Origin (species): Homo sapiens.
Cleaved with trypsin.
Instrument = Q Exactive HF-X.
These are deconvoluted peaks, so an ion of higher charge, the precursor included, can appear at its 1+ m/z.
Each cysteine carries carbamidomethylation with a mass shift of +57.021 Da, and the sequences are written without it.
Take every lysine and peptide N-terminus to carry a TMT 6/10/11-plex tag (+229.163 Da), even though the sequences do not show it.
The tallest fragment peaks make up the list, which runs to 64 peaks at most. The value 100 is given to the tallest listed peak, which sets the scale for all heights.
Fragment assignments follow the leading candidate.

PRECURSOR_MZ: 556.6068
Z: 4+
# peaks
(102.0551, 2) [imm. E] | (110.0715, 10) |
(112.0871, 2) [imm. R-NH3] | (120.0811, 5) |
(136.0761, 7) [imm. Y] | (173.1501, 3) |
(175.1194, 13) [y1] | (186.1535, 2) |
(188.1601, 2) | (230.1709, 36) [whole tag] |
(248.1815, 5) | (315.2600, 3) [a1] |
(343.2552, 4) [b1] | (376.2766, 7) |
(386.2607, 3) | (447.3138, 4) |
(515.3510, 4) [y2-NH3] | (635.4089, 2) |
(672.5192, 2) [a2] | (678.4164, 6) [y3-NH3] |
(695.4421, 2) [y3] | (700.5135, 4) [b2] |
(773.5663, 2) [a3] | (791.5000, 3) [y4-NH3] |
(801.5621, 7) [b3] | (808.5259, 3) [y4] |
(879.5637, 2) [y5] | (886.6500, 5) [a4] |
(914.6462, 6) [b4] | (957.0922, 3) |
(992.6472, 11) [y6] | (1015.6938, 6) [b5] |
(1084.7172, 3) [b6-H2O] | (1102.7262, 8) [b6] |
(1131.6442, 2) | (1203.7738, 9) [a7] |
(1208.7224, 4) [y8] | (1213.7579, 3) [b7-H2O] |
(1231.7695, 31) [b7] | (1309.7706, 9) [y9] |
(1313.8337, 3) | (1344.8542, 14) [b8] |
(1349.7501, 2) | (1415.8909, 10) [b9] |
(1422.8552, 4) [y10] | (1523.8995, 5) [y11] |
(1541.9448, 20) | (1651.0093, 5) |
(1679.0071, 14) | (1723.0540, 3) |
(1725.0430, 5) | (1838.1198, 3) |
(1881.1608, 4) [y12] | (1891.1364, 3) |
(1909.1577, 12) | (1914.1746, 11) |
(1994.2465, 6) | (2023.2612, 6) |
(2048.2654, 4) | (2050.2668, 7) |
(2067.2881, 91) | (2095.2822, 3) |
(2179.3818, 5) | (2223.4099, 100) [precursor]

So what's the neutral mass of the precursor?
2222.398 Da [(m/z − 1.00728) × 4].

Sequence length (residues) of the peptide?
The peptide is 13 residues long.

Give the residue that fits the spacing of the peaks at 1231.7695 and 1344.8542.
Subtraction gives 113.0847, which matches the residue mass of leucine or isoleucine (L/I) (113.0841).

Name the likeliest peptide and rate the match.
LKTLTSELALYKR 99%

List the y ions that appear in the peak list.
y1, y3, y4, y5, y6, y8, y9, y10, y11 and y12.

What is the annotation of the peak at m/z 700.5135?
The peak at m/z 700.5135 belongs to b2, i.e. the first 2 residues (LK), charge 1+.

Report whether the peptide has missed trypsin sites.
Count: 2. Location: after K2 and K12.

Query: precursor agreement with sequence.
The calculated value is m/z 556.6065, and the resulting error is +0.5 ppm.